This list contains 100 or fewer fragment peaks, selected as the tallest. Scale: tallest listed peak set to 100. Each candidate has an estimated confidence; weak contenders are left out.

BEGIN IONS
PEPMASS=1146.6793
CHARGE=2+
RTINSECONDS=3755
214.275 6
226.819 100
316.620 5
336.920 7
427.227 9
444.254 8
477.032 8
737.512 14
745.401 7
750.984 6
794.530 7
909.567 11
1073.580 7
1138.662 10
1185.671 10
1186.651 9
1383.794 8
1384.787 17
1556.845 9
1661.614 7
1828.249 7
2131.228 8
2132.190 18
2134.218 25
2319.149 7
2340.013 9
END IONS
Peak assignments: y4 at 444.254 | y12 at 1185.671 | y14 at 1383.794 | b1 at 737.512 | b2 at 794.530 | b3 at 909.567 | y4-NH3 at 427.227
Best match: (tmtpro)-K(tmtpro)GDVVILSGNVASPATR (confidence 90%)
Modifications: a TMTpro tag on the N-terminus and a TMTpro tag on K1
Share of listed intensity explained: 20%
From protein: Molybdopterin oxidoreductase, iron-sulfur binding subunit (hmoA, Q6MML9)
Observed mass: 2291.344 Da

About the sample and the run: The sample under study is from Bdellovibrio bacteriovorus HD100. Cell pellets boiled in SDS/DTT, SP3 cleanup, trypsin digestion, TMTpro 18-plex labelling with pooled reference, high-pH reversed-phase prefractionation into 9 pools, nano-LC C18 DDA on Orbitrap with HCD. The sample: strain: HD100 and K-12 MG1655; material: cell pellet; genotype: wild type; medium: Ca/HEPES buffer. The proteins underwent trypsin digestion. The mass spectrometer was Orbitrap Fusion Lumos.